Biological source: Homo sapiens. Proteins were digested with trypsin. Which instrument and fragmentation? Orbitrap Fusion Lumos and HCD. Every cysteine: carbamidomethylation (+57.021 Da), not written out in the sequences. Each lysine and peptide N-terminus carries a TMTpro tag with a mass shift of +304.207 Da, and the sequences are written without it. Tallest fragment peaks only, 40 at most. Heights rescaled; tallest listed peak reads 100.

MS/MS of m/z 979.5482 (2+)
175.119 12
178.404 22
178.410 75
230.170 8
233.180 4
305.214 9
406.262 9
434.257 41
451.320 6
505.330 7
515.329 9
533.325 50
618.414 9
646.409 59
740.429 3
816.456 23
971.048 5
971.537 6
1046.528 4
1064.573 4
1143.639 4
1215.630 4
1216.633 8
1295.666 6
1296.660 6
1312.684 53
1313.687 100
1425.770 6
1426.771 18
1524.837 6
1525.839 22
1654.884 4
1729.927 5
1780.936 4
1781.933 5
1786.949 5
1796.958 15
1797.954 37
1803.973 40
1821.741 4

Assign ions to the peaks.
175.119 y1, 305.214 intact tag, 406.262 a1, 434.257 b1, 505.330 a2, 515.329 y4, 533.325 b2, 618.414 a3, 646.409 b3, 816.456 y7, 1215.630 y11, 1295.666 y12-NH3, 1296.660 y12-NH3 isotope, 1312.684 y12, 1425.770 y13, 1524.837 y14

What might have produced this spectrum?
EVIPGLNDTAENLLR
How sure: secure

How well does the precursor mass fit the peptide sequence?
From the calculated m/z, 979.5475, an error of +0.7 ppm follows.

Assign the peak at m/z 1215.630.
Peak at m/z 1215.630, assigned y11: the last 11 residues (GLNDTAENLLR), charge 1+.

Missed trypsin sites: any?
Zero.

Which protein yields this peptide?
Inositol-3-phosphate synthase 1 (ISYNA1, Q9NPH2), residues 236 to 250.